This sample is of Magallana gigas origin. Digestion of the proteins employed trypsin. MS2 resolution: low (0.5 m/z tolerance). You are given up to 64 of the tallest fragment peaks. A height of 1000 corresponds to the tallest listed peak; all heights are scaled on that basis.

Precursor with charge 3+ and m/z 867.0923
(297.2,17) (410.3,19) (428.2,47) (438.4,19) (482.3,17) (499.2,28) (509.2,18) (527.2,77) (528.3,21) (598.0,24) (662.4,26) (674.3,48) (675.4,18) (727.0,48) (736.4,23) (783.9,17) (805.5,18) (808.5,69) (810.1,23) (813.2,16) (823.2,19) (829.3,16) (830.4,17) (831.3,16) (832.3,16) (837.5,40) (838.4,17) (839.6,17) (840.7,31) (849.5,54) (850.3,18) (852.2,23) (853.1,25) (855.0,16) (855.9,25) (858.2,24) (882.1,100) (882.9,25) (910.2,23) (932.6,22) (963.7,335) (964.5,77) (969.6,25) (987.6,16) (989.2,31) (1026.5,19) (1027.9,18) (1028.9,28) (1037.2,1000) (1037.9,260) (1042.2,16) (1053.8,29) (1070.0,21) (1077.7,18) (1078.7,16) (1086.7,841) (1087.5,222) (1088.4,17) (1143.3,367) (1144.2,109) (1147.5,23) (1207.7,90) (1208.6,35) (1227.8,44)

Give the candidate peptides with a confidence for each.
GGAELVFYFYEESNKELESFLK, high

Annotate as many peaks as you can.
b5	428.2
b6	527.2
b6 13C	528.3
y10(2+)	598.0
y11(2+)	662.4
b7	674.3
b7 13C	675.4
y12(2+)	727.0
y6	736.4
y13(2+)	808.5
b8	837.5
b8 13C	838.4
y14(2+)	882.1
b16(2+)	932.6
y15(2+)	963.7
b17(2+)	989.2
y16(2+)	1037.2
b18(2+)	1053.8
y17(2+)	1086.7
y18(2+)	1143.3
b10	1147.5
y19(2+)	1207.7

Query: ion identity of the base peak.
m/z 1037.2: y16(2+), the last 16 residues (FYFYEESNKELESFLK), charge 2+.

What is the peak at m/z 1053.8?
The ion at m/z 1053.8 is b18(2+), corresponding to the first 18 residues (GGAELVFYFYEESNKELE), charge 2+.

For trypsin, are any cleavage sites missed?
Yes: after K15 (1 in all).

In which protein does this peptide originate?
Neuron navigator 2 (CGI_10023552, K1QVV9), residues 1897 to 1918; it is shared, with other genes numbering 3.